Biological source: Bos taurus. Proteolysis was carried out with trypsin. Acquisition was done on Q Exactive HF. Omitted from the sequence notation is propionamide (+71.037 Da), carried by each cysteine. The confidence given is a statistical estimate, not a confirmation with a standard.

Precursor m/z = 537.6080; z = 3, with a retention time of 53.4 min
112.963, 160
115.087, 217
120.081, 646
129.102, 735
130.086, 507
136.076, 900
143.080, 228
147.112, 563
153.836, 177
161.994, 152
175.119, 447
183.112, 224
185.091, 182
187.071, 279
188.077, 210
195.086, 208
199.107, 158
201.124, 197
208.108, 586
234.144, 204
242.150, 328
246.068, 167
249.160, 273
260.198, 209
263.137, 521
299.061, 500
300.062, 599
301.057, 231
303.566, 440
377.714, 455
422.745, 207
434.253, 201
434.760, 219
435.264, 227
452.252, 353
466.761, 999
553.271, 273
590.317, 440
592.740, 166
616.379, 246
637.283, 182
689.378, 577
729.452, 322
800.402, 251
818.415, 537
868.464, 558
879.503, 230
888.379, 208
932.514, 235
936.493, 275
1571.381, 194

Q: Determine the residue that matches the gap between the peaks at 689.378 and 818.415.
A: Between the peaks lies a gap of 129.037, matching glutamate (E), for which the residue mass is 129.043.

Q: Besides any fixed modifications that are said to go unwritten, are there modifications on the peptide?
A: No, none to report.

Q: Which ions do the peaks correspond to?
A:
- 129.102: y1-H2O
- 130.086: y1-NH3
- 136.076: Y immonium
- 147.112: y1
- 234.144: y2
- 242.150: b2
- 590.317: y5
- 689.378: y6
- 800.402: y7-H2O
- 818.415: y7

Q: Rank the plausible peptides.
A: LQCTYIEVEQVSK 0.99